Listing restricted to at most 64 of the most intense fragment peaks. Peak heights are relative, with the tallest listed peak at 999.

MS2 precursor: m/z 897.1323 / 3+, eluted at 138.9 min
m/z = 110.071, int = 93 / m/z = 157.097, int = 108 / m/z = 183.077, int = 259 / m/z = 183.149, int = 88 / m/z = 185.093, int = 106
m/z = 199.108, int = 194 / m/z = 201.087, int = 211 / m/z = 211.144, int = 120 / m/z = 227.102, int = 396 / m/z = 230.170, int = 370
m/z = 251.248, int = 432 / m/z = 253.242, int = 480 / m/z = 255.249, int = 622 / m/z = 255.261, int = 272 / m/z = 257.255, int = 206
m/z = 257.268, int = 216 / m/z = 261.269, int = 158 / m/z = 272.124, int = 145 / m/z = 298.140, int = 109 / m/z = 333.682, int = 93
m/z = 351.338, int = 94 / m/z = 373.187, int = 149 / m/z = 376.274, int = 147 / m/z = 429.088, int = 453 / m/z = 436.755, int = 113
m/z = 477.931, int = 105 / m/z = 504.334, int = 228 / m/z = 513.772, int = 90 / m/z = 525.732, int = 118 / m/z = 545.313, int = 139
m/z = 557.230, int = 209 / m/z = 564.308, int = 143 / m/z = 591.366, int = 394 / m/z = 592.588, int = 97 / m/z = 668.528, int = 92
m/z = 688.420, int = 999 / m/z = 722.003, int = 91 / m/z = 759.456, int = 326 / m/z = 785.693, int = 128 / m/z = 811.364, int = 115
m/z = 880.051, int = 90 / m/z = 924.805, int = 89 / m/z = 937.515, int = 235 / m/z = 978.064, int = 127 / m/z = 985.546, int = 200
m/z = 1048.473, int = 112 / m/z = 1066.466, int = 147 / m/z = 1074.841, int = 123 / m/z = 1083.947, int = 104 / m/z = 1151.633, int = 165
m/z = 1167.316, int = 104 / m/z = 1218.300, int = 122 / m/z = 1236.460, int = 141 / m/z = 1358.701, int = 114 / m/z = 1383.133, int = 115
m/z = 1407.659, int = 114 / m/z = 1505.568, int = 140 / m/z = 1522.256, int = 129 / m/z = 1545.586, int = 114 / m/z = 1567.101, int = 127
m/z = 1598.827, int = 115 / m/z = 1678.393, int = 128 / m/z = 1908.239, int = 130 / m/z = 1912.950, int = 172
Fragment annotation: 376.27 y1+, 504.33 y2+, 591.37 y3+, 688.42 y4+, 759.46 y5+, 985.55 y7+, 201.09 b2+, 272.12 b3+, 557.23 b6+, 1066.47 b10+, 1407.66 b13+, 183.08 b2-H2O+, 298.14 internal PEA, 373.19 internal PFQ, 110.07 imm H, 230.17 whole tag
Best match: (+42.01)-SAAGNNPFQHIVEPLSPEAPSQK(+229.16) [near certain]
Cleavages seen: 11 of 22; From protein: aconitate hydratase (A0A3Q2DEW0); Residues: 2-24; Protein's organism: Cyprinodon variegatus; Order taken from the database: S1-A2, G4-N6, P7-H10, I11-E13, P14-S16, P17-E18

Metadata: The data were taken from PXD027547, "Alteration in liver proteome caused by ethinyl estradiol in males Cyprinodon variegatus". The sample derives from Cyprinodon variegatus. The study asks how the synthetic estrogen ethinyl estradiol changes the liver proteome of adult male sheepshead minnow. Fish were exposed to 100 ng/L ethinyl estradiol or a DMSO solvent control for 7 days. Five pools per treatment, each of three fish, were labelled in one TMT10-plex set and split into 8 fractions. Sample conditions: run type: fraction series; material: liver; sex: male; TMT mix: 5 ethinyl estradiol 100 ng/L pools and 5 solvent control (DMSO) pools; time: 7 days exposure. Proteins were subjected to digestion with trypsin. The experiment used LTQ Orbitrap Elite as its mass spectrometer.